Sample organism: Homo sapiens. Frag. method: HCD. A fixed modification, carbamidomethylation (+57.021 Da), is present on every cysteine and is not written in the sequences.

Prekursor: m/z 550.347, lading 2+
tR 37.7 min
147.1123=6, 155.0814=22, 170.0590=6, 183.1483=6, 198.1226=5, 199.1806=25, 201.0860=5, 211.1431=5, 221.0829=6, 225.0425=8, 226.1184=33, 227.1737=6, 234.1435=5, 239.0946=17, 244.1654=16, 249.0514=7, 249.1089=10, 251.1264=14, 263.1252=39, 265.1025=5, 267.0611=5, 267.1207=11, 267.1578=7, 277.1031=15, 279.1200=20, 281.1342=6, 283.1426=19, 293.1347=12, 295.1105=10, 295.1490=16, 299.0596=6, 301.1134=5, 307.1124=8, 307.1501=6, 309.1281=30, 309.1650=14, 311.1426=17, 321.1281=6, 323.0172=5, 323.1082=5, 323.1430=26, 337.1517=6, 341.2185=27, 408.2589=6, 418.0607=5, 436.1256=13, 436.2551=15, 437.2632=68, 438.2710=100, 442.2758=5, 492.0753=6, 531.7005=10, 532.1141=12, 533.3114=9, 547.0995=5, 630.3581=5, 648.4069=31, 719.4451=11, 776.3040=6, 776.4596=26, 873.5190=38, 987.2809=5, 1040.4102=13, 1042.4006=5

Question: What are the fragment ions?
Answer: 147.1123 -> y1; 199.1806 -> a2; 226.1184 -> int PGA; 227.1737 -> b2; 244.1654 -> y2; 341.2185 -> y3; 436.2551 -> int PGAPL; 437.2632 -> y9(2+); 438.2710 -> y4; 533.3114 -> int PGAPLP; 648.4069 -> y6; 719.4451 -> y7; 776.4596 -> y8; 873.5190 -> y9

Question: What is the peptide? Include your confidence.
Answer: LLPGAPLPPPK - almost certain, 99%